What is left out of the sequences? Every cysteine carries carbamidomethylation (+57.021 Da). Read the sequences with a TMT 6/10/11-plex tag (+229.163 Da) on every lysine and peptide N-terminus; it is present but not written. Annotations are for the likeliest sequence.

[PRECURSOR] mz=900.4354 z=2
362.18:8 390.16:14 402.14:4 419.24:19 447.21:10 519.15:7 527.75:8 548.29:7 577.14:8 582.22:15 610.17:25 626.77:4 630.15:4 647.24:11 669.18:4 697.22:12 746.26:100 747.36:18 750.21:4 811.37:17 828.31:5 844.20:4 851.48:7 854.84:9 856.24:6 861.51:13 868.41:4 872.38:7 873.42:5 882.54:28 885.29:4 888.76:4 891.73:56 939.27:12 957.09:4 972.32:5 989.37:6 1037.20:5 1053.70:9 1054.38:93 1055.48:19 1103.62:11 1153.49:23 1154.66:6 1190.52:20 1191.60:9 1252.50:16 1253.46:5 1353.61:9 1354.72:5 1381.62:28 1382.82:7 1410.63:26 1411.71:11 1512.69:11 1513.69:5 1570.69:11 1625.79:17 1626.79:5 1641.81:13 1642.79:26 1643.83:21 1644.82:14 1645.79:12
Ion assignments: 419.24 [y3 +MIR]; 548.29 [y4 +E]; 647.24 [y5 +V]; 746.26 [y6 +V]; 861.51 [y7 +D]; 989.37 [y8 +Q]; 1103.62 [y9 +N]; 1190.52 [y10 +S]; 1353.61 [y11 +Y]; 1410.63 [y12 +G]; 390.16 [b1 +C]; 447.21 [b2 +G]; 610.17 [b3 +Y]; 697.22 [b4 +S]; 811.37 [b5 +N]; 939.27 [b6 +Q]; 1054.38 [b7 +D]; 1153.49 [b8 +V]; 1252.50 [b9 +V]; 1381.62 [b10 +E]; 1512.69 [b11 +M]; 1625.79 [b12 +I]; 402.14 [y3-NH3]; 362.18 [a1]; 582.22 [a3]; 891.73 [parent-H2O 2+]; 747.36 [y6 M+1]; 1055.48 [b7 M+1]; 1154.66 [b8 M+1]; 1191.60 [y10 M+1]; 1253.46 [b9 M+1]; 1354.72 [y11 M+1]; 1411.71 [y12 M+1]; 1513.69 [b11 M+1]; 1626.79 [b12 M+1]
ID: CGYSNQDVVEMIR - firm, 99%
Formula: C72[13C]4H123N20[15N]O25S2
Mass error: +1.0 ppm
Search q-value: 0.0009
Protein: Tyrosine-protein kinase transmembrane receptor ROR2 (ROR2, Q01974)
Position in protein: 694-706
Specificity: one end was not made by the enzyme
Order not shown by the fragments: none

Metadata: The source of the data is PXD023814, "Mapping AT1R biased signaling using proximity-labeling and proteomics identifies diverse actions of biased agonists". The sample material stems from Homo sapiens. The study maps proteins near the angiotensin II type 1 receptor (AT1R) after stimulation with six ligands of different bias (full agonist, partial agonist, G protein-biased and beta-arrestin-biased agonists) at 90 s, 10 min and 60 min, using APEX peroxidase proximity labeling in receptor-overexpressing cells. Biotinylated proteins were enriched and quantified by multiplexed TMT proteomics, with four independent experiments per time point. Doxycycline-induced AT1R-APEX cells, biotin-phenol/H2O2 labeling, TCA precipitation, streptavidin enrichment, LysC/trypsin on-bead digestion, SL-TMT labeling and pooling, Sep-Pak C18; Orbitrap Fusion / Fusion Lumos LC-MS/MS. Proteins were subjected to digestion with trypsin. Fragmentation used: CID. Fragment masses are of low resolution, good to about 0.5 m/z.